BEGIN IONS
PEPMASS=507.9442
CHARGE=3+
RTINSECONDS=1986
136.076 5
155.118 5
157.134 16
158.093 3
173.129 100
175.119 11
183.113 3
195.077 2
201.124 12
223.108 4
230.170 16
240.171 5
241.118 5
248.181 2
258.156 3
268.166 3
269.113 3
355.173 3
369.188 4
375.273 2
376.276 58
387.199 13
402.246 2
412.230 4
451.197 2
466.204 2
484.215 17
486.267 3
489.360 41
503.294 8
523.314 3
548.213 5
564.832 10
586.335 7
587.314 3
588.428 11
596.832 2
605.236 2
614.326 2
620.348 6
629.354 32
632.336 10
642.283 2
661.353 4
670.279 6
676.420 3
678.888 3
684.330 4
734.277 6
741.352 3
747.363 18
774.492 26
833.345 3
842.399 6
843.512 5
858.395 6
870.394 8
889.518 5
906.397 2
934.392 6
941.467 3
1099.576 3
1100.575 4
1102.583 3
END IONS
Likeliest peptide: TVEM[+15.9949]RDGEVIK[+229.1629], probability 99%
Modified residues: oxidation on M4 and a TMT 6/10/11-plex tag on K11 | Elemental formula: C61[13C]4H113N16[15N]O22S | Calculated mass: 1520.8071 Da | Mass error: +2.4 ppm | Bond coverage: 8 of 10 | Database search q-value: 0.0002 | Protein's organism: Mus musculus | Observed mass: 1520.811 Da | Stretches of unproven order: T1-V2, G7-E8
Identified fragments: 173.129: a2, 183.113: b2-H2O, 201.124: b2, 230.170: intact tag, 376.276: y1, 489.360: y2, 523.314: y7^2+, 548.213: int(EM[+15.9949]RD), 564.832: y8-CH4SO^2+, 588.428: y3, 596.832: y8^2+, 629.354: y9-CH4SO^2+, 661.353: y9^2+, 684.330: b6-CH4SO, 741.352: b7-CH4SO, 774.492: y5, 870.394: b8-CH4SO, 889.518: y6, 906.397: a8, 934.392: b8

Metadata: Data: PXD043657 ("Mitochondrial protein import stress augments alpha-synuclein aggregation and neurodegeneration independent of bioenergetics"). Species sampled: Mus musculus. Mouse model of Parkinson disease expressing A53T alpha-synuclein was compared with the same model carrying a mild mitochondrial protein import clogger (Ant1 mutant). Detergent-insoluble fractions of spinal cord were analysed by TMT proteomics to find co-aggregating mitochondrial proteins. Sample details: material: spinal cord, Triton X-100 insoluble fraction; extract: 0.5% Triton X-100 insoluble fraction. The protease here was trypsin. Instrument of acquisition: Orbitrap Fusion Lumos.